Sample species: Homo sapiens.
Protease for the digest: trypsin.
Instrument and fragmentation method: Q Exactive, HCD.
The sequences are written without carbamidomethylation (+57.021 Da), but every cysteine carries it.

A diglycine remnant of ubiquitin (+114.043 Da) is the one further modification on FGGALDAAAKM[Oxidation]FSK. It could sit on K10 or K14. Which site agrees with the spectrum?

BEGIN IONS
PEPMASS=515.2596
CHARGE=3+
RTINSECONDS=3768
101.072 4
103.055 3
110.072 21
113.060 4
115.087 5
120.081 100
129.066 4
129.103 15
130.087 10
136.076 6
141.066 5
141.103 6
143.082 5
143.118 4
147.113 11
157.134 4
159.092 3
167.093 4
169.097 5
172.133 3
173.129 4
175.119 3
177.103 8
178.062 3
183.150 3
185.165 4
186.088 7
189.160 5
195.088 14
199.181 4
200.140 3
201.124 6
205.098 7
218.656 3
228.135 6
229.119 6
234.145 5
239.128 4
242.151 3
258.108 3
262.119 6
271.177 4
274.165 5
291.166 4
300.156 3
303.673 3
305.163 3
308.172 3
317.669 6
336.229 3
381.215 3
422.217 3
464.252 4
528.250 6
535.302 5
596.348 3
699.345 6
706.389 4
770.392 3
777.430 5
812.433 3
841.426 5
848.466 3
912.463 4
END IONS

K10 bears the modification, and the peptide is FGGALDAAAK[GG]M[Oxidation]FSK. Putting the modification on K10 matches y1 at 147.113, y2 at 234.145 and y4 at 528.250; putting it on K14 does not.

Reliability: secure, 99%
Matched peaks: 120.08: imm. F | 129.10: y1-H2O | 147.11: y1 | 130.09: y1-NH3 | 177.10: a2 | 205.10: b2 | 186.09: int GGA | 528.25: y4 | 229.12: int LD | 262.12: b3 | 201.12: int LD-CO | 115.09: int AA-CO | 841.43: y6 | 234.15: y2 | 777.43: y6-CH4SO | 143.08: int AA | 101.07: int GA-CO | 129.07: int GA | 706.39: y5-CH4SO | 912.46: y7 | 464.25: y4-CH4SO | 770.39: y5 | 300.16: int ALD | 848.47: y7-CH4SO | 381.22: y3 | 242.15: int GAL | 258.11: int DAA